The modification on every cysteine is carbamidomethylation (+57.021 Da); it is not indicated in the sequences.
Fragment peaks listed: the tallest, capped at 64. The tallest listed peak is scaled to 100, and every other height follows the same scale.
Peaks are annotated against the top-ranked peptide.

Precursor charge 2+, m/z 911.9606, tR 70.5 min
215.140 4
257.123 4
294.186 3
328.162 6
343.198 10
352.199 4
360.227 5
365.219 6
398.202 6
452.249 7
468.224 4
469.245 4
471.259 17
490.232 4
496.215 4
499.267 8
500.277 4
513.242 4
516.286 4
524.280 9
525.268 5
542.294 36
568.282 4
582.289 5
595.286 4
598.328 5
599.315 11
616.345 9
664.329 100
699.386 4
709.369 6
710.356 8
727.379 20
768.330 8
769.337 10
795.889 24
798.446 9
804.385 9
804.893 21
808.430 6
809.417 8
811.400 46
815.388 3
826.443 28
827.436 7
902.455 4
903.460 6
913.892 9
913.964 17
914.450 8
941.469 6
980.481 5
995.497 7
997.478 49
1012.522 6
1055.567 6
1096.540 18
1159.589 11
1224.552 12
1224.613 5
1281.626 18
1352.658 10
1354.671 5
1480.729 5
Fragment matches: 664.329 y6, 997.478 y8, 811.400 y7, 542.294 b5, 826.443 b8, 795.889 y14-H2O^2, 804.893 y14^2, 727.379 b7, 1096.540 y9, 1281.626 y11, 471.259 b4, 599.315 b6, 1159.589 b10, 1352.658 y12, 343.198 b3, 524.280 b5-H2O, 798.446 a8, 809.417 b8-NH3, 710.356 b7-NH3, 995.497 b9-NH3, 452.249 y4, 903.460 precursor-NH3^2, 328.162 int. QQA, 365.219 y3, 808.430 b8-H2O, 1012.522 b9, 709.369 b7-H2O, 582.289 b6-NH3, 1224.613 y10, 1480.729 y13, 525.268 b5-NH3, 215.140 b2, 257.123 int. QQ, 490.232 y8-H2O^2, 294.186 y2
Sequence: TIQQAGQVWFPDSAFK 99%
Mods: none; Calculated monoisotopic mass: 1821.9050 Da; Error: +0.9 ppm; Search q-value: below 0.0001; Precursor neutral mass: 1821.907 Da; Stretches of unproven order: T1-I2, P11-D12, F15-K16

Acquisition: Organism: Adineta vaga. Conditions of this sample: material: whole animal soluble protein extract. Protein cleavage by trypsin. Instrument used: timsTOF Pro.